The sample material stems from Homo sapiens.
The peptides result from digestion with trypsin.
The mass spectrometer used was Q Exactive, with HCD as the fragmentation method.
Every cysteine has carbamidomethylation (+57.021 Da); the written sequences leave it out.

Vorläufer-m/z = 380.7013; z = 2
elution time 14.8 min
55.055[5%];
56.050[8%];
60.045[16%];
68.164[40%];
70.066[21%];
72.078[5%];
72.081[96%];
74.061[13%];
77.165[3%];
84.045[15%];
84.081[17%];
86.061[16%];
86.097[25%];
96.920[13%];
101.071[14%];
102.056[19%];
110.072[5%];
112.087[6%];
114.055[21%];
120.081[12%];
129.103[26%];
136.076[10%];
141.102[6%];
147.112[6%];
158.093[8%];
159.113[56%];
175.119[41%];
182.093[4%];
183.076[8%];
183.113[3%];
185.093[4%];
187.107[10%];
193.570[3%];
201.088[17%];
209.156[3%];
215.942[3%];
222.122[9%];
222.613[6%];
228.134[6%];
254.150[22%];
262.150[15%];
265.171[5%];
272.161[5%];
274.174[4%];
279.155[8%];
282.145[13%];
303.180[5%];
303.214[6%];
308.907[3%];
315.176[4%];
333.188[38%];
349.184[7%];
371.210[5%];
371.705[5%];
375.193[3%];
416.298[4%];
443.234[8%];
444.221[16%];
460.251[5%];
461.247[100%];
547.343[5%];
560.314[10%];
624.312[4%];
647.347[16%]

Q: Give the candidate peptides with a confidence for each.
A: (+42.01)-ASVQASR
Confidence: 0.99
Close rivals: -

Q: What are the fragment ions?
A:
mz,ion
60.045,imm. S
72.081,imm. V
84.045,imm. Q-NH3
86.061,a1
101.071,imm. Q
112.087,imm. R-NH3
114.055,b1
158.093,y1-NH3
159.113,internal SV-CO
175.119,y1
183.076,b2-H2O
187.107,internal SV
201.088,b2
222.122,y4-H2O(2+)
222.613,y4-NH3(2+)
228.134,internal VQ
262.150,y2
272.161,a3
282.145,b3-H2O
315.176,y3-H2O
333.188,y3
443.234,y4-H2O
444.221,y4-NH3
461.247,y4
560.314,y5
647.347,y6

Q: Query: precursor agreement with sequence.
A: m/z (calc) = 380.7010; error = +0.7 ppm.

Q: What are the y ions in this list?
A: y1, y2, y3, y4, y5 and y6.

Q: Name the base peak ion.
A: Identity of m/z 461.247: y4 - the last 4 residues (QASR), charge 1+.